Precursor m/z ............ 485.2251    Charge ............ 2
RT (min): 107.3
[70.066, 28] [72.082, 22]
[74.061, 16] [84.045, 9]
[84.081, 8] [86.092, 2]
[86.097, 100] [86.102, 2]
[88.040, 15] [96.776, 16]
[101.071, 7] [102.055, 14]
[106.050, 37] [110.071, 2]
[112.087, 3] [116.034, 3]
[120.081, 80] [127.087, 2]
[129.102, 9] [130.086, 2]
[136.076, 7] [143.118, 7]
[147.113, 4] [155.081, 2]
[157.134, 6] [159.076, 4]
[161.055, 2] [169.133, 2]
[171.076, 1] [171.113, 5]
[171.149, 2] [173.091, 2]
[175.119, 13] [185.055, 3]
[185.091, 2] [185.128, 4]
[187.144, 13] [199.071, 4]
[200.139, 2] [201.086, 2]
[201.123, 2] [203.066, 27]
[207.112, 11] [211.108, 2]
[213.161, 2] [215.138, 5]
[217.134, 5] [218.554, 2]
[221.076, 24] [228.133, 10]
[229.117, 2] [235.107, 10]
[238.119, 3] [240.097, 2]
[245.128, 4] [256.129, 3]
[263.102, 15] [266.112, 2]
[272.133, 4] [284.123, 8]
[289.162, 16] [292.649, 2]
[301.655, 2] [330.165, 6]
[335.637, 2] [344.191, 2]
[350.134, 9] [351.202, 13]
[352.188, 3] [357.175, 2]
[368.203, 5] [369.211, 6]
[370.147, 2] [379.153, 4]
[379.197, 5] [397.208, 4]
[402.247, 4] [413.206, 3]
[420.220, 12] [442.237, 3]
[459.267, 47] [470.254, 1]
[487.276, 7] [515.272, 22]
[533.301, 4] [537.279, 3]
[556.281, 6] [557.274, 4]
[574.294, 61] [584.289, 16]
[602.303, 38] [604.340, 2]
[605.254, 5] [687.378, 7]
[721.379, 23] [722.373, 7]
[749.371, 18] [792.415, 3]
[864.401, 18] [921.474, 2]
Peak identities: 106.050 (y1 +S); 221.076 (y2 +D); 368.203 (b3 +[+57.0215]-RPG); 515.272 (b4 +F); 602.303 (b5 +S); 301.655 (b5(2+)); 749.371 (b6 +F); 864.401 (b7 +D); 88.040 (y1-H2O); 203.066 (y2-H2O); 350.134 (y3-H2O); 584.289 (b5-H2O); 292.649 (b5-H2O(2+)); 487.276 (a4); 721.379 (a6); 70.066 (Imm-P); 112.087 (Imm-R-NH3); 120.081 (Imm-F)
Best hit: [+57.0215]-RPGFSFDS, 45%
Neutral mass: 968.436 Da

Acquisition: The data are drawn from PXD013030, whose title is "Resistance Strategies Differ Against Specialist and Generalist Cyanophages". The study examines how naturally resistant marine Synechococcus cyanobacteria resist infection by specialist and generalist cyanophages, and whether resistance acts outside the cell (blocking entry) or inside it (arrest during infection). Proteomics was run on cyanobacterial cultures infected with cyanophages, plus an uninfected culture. Sample conditions: organism: Synechococcus; treatment: cyanophage infection. The digestion used trypsin. The measurements used Q Exactive as the mass spectrometer and HCD for fragmentation.